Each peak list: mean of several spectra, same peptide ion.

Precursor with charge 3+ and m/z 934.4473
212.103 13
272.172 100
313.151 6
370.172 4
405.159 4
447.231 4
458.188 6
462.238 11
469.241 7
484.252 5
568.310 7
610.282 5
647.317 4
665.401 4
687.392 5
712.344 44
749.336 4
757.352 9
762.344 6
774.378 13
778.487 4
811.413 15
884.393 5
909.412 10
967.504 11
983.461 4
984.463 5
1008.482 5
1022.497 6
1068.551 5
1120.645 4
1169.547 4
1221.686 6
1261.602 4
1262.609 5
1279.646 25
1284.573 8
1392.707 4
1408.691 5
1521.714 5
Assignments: y2 +PR = 272.172; y4 +PD = 484.252; y6 +PM = 712.344; y7 +V = 811.413; y9 +GV = 967.504; y10 +T = 1068.551; y12 +PN = 1279.646; y13 +E = 1408.691; y3-NH3 = 370.172; y8-NH3++ = 447.231; b7-H2O = 610.282; b8-H2O = 757.352; internal PN = 212.103; internal PNT = 313.151; internal PFC[+57.0215] = 405.159; internal PNTGV = 469.241; internal PNTGVV = 568.310
Ranked matches:
* AGIEAAN[+0.9840]FPFC[+57.0215]TIEPNTGVVPMPDPR - very likely
* AGIEAANFPFC[+57.0215]TIEPN[+0.9840]TGVVPMPDPR - long shot
Localization is not certain.
Bonds covered: 8 of 25
Protein match: Ribosome-binding ATPase YchF (ychF, P0ABU2)
Protein positions: 25-50
Taxon: Escherichia coli
Stretches of unproven order: A1-I13, P15-N16, G18-V19, P21-M22, P23-D24, P25-R26

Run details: Taxon: Escherichia coli. MS/MS fragmentation: HCD.